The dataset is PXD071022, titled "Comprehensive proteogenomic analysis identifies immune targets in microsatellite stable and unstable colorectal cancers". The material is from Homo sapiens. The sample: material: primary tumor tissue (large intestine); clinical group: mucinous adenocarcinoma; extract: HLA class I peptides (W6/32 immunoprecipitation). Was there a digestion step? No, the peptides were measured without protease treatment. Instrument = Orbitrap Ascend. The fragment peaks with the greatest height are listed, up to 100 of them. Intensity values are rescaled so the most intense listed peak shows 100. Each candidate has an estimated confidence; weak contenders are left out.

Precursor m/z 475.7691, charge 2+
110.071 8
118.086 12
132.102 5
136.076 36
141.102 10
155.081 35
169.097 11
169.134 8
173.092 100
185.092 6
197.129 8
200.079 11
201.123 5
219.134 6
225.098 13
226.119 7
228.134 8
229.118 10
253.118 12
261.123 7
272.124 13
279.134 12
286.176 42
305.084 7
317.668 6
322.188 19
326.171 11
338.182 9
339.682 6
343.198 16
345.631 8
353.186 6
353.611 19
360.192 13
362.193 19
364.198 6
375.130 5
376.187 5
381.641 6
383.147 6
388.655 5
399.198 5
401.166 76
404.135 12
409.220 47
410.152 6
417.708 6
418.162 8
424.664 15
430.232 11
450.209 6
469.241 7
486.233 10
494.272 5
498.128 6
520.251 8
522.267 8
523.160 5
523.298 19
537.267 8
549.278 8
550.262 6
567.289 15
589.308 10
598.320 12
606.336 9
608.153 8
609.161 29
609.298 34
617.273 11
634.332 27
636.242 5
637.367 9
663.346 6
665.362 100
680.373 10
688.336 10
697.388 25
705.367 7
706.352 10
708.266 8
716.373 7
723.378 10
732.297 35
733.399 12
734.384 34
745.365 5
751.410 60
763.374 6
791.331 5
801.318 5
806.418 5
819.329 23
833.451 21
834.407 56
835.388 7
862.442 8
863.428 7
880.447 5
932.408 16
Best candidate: KPNEPVPAV [60%]; another sequence or form [40%]
Neutral mass: 949.524 Da
Explained peaks: 665.362 -> b6+, 286.176 -> y3+, 833.451 -> b8+, 322.188 -> b3-H2O+, 118.086 -> y1+, 637.367 -> a6+, 469.241 -> b4+, 226.119 -> b4-H2O++
Likely co-fragmented peptide: AEAIHSPQV, charge 2, m/z 476.25; its peaks: 272.124 -> b3+, 343.198 -> y3+, 430.232 -> y4+, 522.267 -> b5+, 567.289 -> y5+, 609.298 -> b6+, 680.373 -> y6+, 706.352 -> b7+, 751.410 -> y7+, 834.407 -> b8+, 880.447 -> y8+